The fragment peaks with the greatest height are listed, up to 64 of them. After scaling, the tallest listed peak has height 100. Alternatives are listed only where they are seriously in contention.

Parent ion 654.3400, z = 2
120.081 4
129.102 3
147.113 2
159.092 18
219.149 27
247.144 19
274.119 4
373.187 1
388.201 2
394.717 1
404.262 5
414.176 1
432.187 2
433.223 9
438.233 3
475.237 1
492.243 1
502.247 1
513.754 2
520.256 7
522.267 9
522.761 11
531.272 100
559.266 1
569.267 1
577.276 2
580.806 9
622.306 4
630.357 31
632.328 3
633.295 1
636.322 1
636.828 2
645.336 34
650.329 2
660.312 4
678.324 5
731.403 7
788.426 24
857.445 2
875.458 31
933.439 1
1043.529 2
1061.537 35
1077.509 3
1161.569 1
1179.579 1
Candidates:
1) FVWSGTPETRK (0.99)
Mods: none; Monoisotopic mass: 1306.6670 Da; Error: -1.2 ppm; Share of listed intensity explained: 94%; Observed mass: 1306.665 Da; Order taken from the database: P7-E8, T9-R10
Ions assigned:
- 120.081: imm. F
- 129.102: y1-H2O
- 147.113: y1
- 159.092: imm. W
- 219.149: a2
- 247.144: b2
- 274.119: WS internal
- 373.187: VWS internal
- 394.717: y7 2+
- 404.262: y3
- 432.187: WSGT internal
- 433.223: b3
- 438.233: y8 2+
- 502.247: b4-H2O
- 520.256: b4
- 522.267: y9-H2O 2+
- 522.761: y9-NH3 2+
- 531.272: y9 2+
- 559.266: b5-H2O
- 577.276: b5
- 580.806: y10 2+
- 630.357: y5
- 645.336: parent-H2O 2+
- 650.329: a6
- 660.312: b6-H2O
- 678.324: b6
- 731.403: y6
- 788.426: y7
- 857.445: y8-H2O
- 875.458: y8
- 1043.529: y9-H2O
- 1061.537: y9
- 1161.569: b10

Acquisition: The sample: run type: standard. The data were collected using HCD fragmentation. Material: synthetic peptides.